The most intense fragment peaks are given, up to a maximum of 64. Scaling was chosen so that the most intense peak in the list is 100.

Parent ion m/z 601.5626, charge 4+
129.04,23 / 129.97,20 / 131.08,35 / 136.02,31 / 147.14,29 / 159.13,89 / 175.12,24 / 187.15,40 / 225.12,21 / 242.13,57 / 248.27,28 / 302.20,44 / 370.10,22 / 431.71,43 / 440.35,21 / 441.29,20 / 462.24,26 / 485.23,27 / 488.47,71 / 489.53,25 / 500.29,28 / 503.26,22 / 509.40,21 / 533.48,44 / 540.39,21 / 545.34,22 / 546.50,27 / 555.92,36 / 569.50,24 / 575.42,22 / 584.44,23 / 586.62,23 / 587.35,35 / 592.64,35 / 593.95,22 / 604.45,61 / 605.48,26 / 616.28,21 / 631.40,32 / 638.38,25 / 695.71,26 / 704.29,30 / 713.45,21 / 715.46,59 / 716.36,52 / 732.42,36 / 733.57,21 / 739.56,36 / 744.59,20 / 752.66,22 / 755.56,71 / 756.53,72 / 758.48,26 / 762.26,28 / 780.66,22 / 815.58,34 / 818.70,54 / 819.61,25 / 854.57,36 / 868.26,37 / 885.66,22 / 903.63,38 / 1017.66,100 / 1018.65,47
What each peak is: y1 at 147.14; y2 at 248.27; y4 at 462.24; y5 at 533.48; y6 at 604.45; y7 at 732.42; y13²⁺ at 704.29; y14²⁺ at 762.26; y15²⁺ at 818.70; y16²⁺ at 868.26; y17²⁺ at 903.63; y19²⁺ at 1017.66; b2 at 242.13; b3 at 370.10; b4 at 485.23; b2-NH3 at 225.12; y6 isotope at 605.48; y7 isotope at 733.57
Suggested sequence: LQQDLAVIDHHVNSTQAADVTK (99%)
Modifications: none
Formula: C102H167N31O36
Theoretical neutral mass: 2402.2190 Da
Bonds covered: 14 of 21
Source protein: Uncharacterized protein (TGME49_252630, A0A125YXK6)
Residues: 113-134
Protein's organism: Toxoplasma gondii

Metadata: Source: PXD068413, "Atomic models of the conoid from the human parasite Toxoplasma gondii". The sample material stems from Toxoplasma gondii. The sample was digested using trypsin. Analysis was carried out on Orbitrap Eclipse. MS2 resolution: low (0.5 m/z tolerance).